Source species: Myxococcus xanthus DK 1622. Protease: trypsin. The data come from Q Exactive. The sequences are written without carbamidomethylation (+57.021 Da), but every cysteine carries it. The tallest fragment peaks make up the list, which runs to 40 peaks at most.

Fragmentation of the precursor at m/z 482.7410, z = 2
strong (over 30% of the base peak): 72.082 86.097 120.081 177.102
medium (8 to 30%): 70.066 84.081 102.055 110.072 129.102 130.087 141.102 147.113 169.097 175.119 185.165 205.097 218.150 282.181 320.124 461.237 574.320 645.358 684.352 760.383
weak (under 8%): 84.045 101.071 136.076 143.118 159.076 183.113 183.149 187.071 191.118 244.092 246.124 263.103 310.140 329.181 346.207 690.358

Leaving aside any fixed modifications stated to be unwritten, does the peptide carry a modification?
No reportable modification.

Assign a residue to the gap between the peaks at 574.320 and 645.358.
It works out to 71.038, which fits alanine (A) (residue mass 71.037).

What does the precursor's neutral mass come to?
The m/z less the proton mass (1.00728), all multiplied by 2, is 963.467 Da.

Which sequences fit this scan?
GFDALDQAK
Confidence: high, 99%

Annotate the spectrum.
[(84.045, "Q-NH3 immonium"), (84.081, "K-NH3 immonium"), (86.097, "L/I immonium"), (101.071, "Q immonium"), (120.081, "F immonium"), (129.102, "y1-H2O"), (130.087, "y1-NH3"), (147.113, "y1"), (159.076, "int(DA-CO)"), (177.102, "a2"), (187.071, "int(DA)"), (205.097, "b2"), (218.150, "y2"), (244.092, "int(DQ)"), (263.103, "int(FD)"), (320.124, "b3"), (329.181, "y3-NH3"), (346.207, "y3"), (461.237, "y4"), (574.320, "y5"), (645.358, "y6"), (760.383, "y7")]

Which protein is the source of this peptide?
Patatin-like phospholipase family protein (MXAN_1969, Q1DAW9), residues 296 to 304.